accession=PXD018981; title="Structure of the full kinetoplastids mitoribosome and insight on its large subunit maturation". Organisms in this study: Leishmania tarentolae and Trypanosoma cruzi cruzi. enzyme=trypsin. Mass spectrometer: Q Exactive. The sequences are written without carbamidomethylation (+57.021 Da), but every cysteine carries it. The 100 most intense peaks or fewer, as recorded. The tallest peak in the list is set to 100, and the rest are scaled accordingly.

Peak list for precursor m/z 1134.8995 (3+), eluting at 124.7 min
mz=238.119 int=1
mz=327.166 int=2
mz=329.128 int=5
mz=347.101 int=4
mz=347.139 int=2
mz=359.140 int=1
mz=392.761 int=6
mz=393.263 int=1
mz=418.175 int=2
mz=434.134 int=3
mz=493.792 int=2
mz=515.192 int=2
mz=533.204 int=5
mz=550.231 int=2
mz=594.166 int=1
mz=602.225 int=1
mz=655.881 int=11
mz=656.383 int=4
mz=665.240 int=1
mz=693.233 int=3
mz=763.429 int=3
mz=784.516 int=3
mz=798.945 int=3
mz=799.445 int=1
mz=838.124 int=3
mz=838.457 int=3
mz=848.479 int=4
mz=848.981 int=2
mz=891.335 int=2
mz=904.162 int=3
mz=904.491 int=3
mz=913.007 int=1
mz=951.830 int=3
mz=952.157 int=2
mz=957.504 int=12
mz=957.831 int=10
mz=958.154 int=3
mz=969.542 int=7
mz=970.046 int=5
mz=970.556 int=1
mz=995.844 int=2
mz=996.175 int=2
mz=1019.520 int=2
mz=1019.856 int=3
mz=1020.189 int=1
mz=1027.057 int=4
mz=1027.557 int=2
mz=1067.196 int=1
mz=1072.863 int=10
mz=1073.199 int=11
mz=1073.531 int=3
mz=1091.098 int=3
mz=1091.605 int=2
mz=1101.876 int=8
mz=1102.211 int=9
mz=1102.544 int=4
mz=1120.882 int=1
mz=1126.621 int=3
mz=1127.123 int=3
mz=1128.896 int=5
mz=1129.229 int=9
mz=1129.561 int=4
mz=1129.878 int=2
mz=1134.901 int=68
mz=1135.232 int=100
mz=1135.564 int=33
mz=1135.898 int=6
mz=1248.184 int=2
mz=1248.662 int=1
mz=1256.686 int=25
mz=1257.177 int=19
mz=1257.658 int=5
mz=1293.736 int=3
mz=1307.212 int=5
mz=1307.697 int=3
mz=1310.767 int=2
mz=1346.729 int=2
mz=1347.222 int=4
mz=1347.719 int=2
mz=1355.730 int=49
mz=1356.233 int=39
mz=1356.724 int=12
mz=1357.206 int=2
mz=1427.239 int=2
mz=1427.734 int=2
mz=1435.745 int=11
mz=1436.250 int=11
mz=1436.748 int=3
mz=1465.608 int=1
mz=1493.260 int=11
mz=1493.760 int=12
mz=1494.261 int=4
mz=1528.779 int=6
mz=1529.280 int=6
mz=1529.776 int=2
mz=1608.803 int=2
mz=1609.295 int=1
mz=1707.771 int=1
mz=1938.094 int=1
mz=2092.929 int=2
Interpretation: VSCADCPTPYAKDLEVASQPQVSDVLAVARR 0.99
Mods: only the fixed ones | Elemental formula: C144H236N42O49S2 | Monoisotopic mass: 3401.6708 Da | Precursor mass error: +1.7 ppm | Share of listed intensity explained: 89% | Cleavages seen: 19 of 30 | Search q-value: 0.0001 | Protein: Pyruvate dehydrogenase E1 component subunit beta (C3747_20g79, A0A2V2XA32) | Position in protein: 314-344 | Residues the ladder does not order: P9-Y10, S18-Q19, P20-V22, S23-D24, V25-R31
Annotation:
- b3-H2O, 329.128
- internal CAD, 347.101
- b3, 347.139
- internal CPT, 359.140
- y7^2, 392.761
- y7^2 isotope, 393.263
- b4, 418.175
- internal SCAD, 434.134
- y9^2, 493.792
- b5-H2O, 515.192
- b5, 533.204
- y12^2, 655.881
- y12^2 isotope, 656.383
- a6, 665.240
- b6, 693.233
- y14^2, 763.429
- y7, 784.516
- y15^2, 798.945
- y15^2 isotope, 799.445
- y16^2, 848.479
- y16^2 isotope, 848.981
- b8, 891.335
- y17^2, 913.007
- y18^2, 969.542
- y18^2 isotope, 970.046
- y28^3, 1019.520
- y28^3 isotope, 1019.856
- y28^3 2nd isotope, 1020.189
- y19^2, 1027.057
- y19^2 isotope, 1027.557
- y29^3, 1072.863
- y29^3 isotope, 1073.199
- y29^3 2nd isotope, 1073.531
- y20^2, 1091.098
- y20^2 isotope, 1091.605
- y30^3, 1101.876
- y30^3 isotope, 1102.211
- y30^3 2nd isotope, 1102.544
- y21^2, 1126.621
- y21^2 isotope, 1127.123
- precursor-H2O^3, 1128.896
- precursor-H2O^3 isotope, 1129.229
- precursor-H2O^3 2nd isotope, 1129.561
- precursor^3, 1134.901
- precursor^3 isotope, 1135.232
- precursor^3 2nd isotope, 1135.564
- precursor^3 3rd isotope, 1135.898
- y23^2, 1256.686
- y23^2 isotope, 1257.177
- y12-NH3, 1293.736
- y24^2, 1307.212
- y25-H2O^2, 1346.729
- y25-NH3^2, 1347.222
- y25-NH3^2 isotope, 1347.719
- y25^2, 1355.730
- y25^2 isotope, 1356.233
- y25^2 2nd isotope, 1356.724
- y26-NH3^2, 1427.239
- y26-NH3^2 isotope, 1427.734
- y26^2, 1435.745
- y26^2 isotope, 1436.250
- y26^2 2nd isotope, 1436.748
- b13, 1465.608
- y27^2, 1493.260
- y27^2 isotope, 1493.760
- y27^2 2nd isotope, 1494.261
- y28^2, 1528.779
- y28^2 isotope, 1529.280
- y28^2 2nd isotope, 1529.776
- y29^2, 1608.803
- y29^2 isotope, 1609.295
- y18, 1938.094
- b19, 2092.929